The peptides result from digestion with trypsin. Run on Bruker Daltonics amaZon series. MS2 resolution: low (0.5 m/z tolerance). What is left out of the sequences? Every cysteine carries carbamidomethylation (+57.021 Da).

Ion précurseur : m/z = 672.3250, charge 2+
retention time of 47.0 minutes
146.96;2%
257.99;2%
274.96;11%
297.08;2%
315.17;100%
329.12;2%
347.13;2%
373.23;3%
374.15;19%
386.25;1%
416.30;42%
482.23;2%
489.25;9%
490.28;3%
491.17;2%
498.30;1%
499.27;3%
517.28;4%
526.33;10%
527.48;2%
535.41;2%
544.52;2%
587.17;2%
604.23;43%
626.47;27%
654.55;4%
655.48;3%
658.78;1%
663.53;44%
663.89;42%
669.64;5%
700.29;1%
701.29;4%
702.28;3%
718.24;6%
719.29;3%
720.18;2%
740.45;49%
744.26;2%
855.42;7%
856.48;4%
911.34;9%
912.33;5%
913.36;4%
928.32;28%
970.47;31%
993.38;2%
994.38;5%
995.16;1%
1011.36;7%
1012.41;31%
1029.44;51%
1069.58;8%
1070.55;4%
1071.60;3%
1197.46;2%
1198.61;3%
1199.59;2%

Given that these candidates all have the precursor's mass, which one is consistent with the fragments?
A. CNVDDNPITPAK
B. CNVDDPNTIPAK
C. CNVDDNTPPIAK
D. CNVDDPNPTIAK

Option A.

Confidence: near certain
Interpreted peaks: b2 (274.96), y3 (315.17), b3 (374.15), y4 (416.30), b4 (489.25), b4 iso1 (490.28), y10-H2O²⁺ (526.33), y10²⁺ (535.41), b5-NH3 (587.17), b5 (604.23), y6 (626.47), precursor-H2O²⁺ (663.53), b6-H2O (700.29), b6-NH3 (701.29), b6 (718.24), b6 iso1 (719.29), y7 (740.45), y8 (855.42), y8 iso1 (856.48), b8-NH3 (911.34), b8-NH3 iso1 (912.33), b8 (928.32), y9 (970.47), b9-H2O (1011.36), b9-NH3 (1012.41), b9 (1029.44), y10 (1069.58), y10 iso1 (1070.55), b11 (1197.46)